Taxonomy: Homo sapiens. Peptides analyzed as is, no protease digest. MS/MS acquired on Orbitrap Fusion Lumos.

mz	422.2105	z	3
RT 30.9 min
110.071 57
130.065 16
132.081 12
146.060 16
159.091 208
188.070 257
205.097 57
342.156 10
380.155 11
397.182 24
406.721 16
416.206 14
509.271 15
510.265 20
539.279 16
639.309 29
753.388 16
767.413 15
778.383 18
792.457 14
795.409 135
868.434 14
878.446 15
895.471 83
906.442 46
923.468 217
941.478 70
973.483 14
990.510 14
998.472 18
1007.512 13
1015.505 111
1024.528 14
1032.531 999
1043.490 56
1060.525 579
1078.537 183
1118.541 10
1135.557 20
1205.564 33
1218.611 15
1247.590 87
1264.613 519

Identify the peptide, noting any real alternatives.
[-17.0265]-QERLERQHW
Assignment confidence: 0.99

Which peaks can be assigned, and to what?
* 1032.53 = a8
* 1060.53 = b8
* 1264.61 = p
* 923.47 = b7
* 159.09 = W immonium
* 795.41 = b6
* 895.47 = a7
* 205.10 = y1
* 110.07 = H immonium
* 1043.49 = b8-NH3
* 906.44 = b7-NH3
* 639.31 = b5
* 397.18 = b3
* 510.27 = b4
* 778.38 = b6-NH3
* 767.41 = a6
* 416.21 = p-H2O+++
* 868.43 = y6
* 1007.51 = y7-NH3
* 380.16 = b3-NH3
* 342.16 = y2

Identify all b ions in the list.
b3, b4, b5, b6, b7 and b8.

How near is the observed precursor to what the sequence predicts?
The calculated m/z equals 422.2109; accordingly, the error equals -0.9 ppm.

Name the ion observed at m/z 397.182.
m/z 397.182: b3, the first 3 residues (QER), charge 1+.

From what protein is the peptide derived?
Transcription intermediary factor 1-beta (TRIM28, Q13263), residues 325 to 333.